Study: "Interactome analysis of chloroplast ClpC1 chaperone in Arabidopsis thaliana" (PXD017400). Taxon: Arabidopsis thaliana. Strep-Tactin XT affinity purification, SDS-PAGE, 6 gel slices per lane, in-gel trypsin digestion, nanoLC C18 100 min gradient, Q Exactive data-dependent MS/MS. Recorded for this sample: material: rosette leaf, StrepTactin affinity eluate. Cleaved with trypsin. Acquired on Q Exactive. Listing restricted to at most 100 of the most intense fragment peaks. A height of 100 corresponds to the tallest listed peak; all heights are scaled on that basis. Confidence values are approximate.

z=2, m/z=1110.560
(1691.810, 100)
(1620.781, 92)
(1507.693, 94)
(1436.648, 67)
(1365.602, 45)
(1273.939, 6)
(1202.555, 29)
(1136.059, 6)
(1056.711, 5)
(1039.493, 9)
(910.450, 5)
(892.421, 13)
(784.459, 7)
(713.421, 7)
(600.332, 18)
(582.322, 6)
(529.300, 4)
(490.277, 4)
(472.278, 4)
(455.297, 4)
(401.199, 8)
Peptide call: SELAKALAAYYFGSEEAMIR (prob. 90%)
Theoretical neutral mass: 2219.0933 Da
Intensity explained: 95%
Bond coverage: 10 of 19
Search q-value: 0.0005
Residues the ladder does not order: S1-A4, G13-E16, A17-R20
Assignments:
mz,ion
401.199,b4
490.277,y4
529.300,b5
582.322,b6-H2O
600.332,b6
713.421,b7
784.459,b8
892.421,y8
910.450,y16²⁺
1039.493,y9
1202.555,y10
1365.602,y11
1436.648,y12
1507.693,y13
1620.781,y14
1691.810,y15